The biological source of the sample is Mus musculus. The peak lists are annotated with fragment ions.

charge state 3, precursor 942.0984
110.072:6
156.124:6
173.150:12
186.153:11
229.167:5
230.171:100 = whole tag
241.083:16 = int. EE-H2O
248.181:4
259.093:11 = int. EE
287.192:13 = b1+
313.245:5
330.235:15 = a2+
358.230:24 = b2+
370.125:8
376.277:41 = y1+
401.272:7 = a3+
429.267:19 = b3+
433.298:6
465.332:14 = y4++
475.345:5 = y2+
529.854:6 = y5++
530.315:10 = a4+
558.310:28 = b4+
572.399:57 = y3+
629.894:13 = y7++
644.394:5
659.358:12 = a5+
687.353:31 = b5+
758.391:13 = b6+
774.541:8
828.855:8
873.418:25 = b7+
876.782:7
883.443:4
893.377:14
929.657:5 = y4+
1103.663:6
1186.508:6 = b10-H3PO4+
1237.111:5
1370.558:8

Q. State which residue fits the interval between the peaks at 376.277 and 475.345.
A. The distance between the peaks is 99.068, which fits the residue mass of valine (V), 99.068.

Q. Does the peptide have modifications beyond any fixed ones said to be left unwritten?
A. Yes, specifically a TMT 6/10/11-plex tag on the N-terminus, phosphorylation on S8, phosphorylation on S11, a TMT 6/10/11-plex tag on K16 and a TMT 6/10/11-plex tag on K19.

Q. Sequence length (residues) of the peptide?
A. Peptide length = 19 residues.

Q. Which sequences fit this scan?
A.
1) [+229.1629]-GAAEEADS[+79.9663]EDS[+79.9663]DAEEK[+229.1629]PVK[+229.1629] (prob. 99%)

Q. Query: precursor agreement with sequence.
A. Calculated m/z 942.0976 implies an error of +0.9 ppm.

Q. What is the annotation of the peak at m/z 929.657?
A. At m/z 929.657: y4+, corresponding to the last 4 residues (KPVK), charge 1+.

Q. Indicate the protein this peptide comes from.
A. Tuftelin-interacting protein 11 (Tfip11, Q9ERA6), residues 89 to 107.

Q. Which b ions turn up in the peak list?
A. b1, b2, b3, b4, b5, b6 and b7.